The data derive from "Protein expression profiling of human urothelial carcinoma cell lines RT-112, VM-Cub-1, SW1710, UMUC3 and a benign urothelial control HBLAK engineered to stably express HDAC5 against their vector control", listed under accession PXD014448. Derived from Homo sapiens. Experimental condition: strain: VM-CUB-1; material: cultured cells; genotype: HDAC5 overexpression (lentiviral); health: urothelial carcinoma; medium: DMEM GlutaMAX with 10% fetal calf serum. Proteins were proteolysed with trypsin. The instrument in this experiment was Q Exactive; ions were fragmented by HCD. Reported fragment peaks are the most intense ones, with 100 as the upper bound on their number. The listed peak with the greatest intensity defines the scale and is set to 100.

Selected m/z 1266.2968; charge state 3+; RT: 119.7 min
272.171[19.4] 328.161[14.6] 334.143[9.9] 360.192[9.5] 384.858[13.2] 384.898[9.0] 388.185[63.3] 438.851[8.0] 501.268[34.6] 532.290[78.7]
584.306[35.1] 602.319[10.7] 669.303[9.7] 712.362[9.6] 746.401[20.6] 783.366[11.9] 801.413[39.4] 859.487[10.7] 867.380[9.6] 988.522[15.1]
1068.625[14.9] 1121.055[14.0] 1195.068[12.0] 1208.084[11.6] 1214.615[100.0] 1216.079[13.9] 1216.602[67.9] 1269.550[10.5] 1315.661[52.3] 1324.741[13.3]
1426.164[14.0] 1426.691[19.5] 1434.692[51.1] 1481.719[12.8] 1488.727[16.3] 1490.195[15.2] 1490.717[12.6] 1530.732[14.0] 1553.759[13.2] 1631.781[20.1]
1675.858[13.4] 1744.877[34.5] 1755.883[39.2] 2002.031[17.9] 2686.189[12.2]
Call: [Gln->pyro-Glu]-QYLLTQAQPGPWEYHSAVLTSQTPEEIC[Carbamidomethyl]ANIIR (90%)
Elemental formula: C170H258N44O53S | Mass error: +3.1 ppm | Explained intensity: 59% | Cleavages seen: 15 of 32 | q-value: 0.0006 | Protein match: GTPase Era, mitochondrial (ERAL1, O75616) | Residues: 321-353
Fragment ions: internal QAQ 328.161 | a3 360.192 | b3 388.185 | b4 501.268 | b5-H2O 584.306 | b5 602.319 | b6-H2O 712.362 | y6 746.401 | b7 801.413 | y7 859.487 | y8 988.522 | y10 1214.615 | y21++ 1216.079 | y11 1315.661 | y25-NH3++ 1426.164 | y12-NH3 1426.691 | y25++ 1434.692 | y26-NH3++ 1490.195 | y13 1530.732 | y14 1631.781 | y15 1744.877 | y18 2002.031